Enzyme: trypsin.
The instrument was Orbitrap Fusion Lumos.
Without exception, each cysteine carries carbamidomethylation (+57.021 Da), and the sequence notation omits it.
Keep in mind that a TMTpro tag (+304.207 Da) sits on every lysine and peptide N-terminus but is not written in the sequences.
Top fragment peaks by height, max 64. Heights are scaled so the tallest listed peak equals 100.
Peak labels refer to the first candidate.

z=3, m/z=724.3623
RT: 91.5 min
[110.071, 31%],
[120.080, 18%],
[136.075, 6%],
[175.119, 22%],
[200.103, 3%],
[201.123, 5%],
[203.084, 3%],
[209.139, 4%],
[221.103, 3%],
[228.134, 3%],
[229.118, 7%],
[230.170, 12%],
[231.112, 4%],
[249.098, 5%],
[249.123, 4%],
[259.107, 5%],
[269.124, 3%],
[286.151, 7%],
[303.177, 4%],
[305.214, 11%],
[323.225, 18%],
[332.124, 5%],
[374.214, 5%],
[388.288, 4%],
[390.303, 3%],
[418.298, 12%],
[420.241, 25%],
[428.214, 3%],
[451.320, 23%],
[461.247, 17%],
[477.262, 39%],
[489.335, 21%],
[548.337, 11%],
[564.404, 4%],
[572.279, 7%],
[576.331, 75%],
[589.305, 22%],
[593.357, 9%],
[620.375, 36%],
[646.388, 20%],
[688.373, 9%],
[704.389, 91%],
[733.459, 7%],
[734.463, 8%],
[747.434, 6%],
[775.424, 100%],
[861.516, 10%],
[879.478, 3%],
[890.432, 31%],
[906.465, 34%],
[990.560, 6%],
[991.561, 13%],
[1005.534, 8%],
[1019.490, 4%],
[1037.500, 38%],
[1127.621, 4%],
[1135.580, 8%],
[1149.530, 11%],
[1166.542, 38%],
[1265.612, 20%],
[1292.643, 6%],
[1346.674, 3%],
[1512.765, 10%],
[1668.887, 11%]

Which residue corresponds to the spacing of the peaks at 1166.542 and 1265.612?
The distance between the peaks is 99.070, which fits the residue mass of valine (V), 99.068.

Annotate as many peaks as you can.
immonium F (120.080), y1 (175.119), int QA (200.103), int VE-CO (201.123), int AM (203.084), int VQ (228.134), int VE (229.118), y2-NH3 (286.151), y2 (303.177), cleaved tag (305.214), y3 (374.214), b1 (420.241), y4 (461.247), b2 (477.262), a3 (548.337), y5-NH3 (572.279), b3 (576.331), y5 (589.305), y6 (688.373), b4 (704.389), a5 (747.434), b5 (775.424), y8 (890.432), b6 (906.465), b7 (1005.534), y9-H2O (1019.490), y9 (1037.500), y10 (1166.542), y11 (1265.612)

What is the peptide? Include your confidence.
1. N[Deamidated]GVQAMVEFDSVQSAQR (0.99)

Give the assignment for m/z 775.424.
m/z 775.424 corresponds to b5, i.e. the first 5 residues (NGVQA), charge 1+.

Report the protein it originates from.
Heterogeneous nuclear ribonucleoprotein L (Hnrnpl, Q8R081), residues 227 to 243.

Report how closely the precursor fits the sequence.
Error +0.1 ppm vs. calculated m/z 724.3623.

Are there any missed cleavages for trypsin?
Zero.